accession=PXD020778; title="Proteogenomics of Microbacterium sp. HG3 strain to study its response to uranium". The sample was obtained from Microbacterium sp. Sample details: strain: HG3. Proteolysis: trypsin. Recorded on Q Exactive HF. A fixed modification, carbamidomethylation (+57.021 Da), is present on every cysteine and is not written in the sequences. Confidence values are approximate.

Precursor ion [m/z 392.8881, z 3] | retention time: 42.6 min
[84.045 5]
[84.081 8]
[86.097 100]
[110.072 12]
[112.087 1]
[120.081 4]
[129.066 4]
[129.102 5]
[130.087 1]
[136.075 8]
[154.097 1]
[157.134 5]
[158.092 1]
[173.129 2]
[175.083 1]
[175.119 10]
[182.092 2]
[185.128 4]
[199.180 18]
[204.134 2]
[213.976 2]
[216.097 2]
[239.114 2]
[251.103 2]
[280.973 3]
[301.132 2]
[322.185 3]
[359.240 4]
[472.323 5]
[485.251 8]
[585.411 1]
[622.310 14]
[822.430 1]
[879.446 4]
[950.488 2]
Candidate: IIAGSIHYFR
Confidence in the match: 0.80
Next best: ILAGSIHYFR (confidence 0.15)
These differ only by I and L, which have the same mass.
Observed mass: 1175.642 Da
Assignments for the first candidate: 86.097 imm L/I, 199.180 a2, 622.310 y4, 110.072 imm H, 175.119 y1, 485.251 y3, 136.075 imm Y, 157.134 internal IA-CO, 120.081 imm F, 129.066 internal AG, 879.446 y7, 185.128 internal IA, 322.185 y2, 216.097 internal AGS, 950.488 y8, 301.132 internal HY, 822.430 y6, 112.087 imm R-NH3, 158.092 y1-NH3